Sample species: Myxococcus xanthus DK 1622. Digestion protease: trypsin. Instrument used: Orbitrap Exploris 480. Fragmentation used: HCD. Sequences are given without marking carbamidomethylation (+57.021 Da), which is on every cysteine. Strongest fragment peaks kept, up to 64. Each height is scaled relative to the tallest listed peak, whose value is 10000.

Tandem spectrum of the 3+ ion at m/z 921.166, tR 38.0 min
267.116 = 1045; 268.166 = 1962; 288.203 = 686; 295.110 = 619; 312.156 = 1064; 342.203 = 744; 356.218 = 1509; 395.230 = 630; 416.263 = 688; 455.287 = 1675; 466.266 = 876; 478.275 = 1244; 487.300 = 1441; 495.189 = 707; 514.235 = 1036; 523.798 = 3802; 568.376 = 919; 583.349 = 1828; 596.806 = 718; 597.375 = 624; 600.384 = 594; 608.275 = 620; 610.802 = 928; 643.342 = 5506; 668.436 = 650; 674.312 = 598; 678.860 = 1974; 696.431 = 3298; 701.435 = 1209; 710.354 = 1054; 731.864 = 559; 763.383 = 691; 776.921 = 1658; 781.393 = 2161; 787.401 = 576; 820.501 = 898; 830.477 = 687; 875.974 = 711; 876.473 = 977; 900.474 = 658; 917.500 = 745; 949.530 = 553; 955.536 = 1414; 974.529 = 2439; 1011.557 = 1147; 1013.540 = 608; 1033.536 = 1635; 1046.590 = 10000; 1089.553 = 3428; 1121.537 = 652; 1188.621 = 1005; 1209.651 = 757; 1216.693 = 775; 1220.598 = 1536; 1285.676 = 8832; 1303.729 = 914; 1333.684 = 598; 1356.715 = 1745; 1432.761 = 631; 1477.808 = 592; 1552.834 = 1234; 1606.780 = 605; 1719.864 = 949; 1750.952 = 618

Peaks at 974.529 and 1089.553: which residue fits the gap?
The step is 115.024; aspartate (D) has residue mass 115.027 and matches it.

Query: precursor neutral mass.
2760.476 Da, where the mass equals 3 times (m/z − 1.00728).

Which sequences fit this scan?
LLEVLGAPSMPTPVAPVDGSETLAQLR - confident, 99%

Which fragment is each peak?
- 1285.676: y12
- 643.342: y12^2+
- 1089.553: y10
- 696.431: b7
- 974.529: y9
- 678.860: y13^2+
- 268.166: internal PVA
- 1356.715: y13
- 455.287: b4
- 776.921: y15^2+
- 1033.536: y20^2+
- 356.218: b3
- 487.300: y4
- 1552.834: y15
- 701.435: y6
- 1011.557: b10
- 312.156: internal PVD
- 514.235: internal PSMPT
- 1188.621: y11
- 876.473: y17^2+ 13C
- 568.376: b5
- 466.266: internal PTPVA
- 1209.651: b12
- 917.500: y8
- 342.203: internal LEV
- 875.974: y17^2+
- 416.263: y3
- 830.477: y7
- 288.203: y2
- 900.474: y8-NH3
- 668.436: a7
- 395.230: internal PTPV
- 1750.952: y17
- 600.384: y5

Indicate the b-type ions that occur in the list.
b3, b4, b5, b7, b10 and b12.

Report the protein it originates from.
Polyketide synthase (MXAN_4527, Q1D3S8), residues 3234 to 3260.

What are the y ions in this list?
y2, y3, y4, y5, y6, y7, y8, y9, y10, y11, y12, y13, y15, y17 and y20.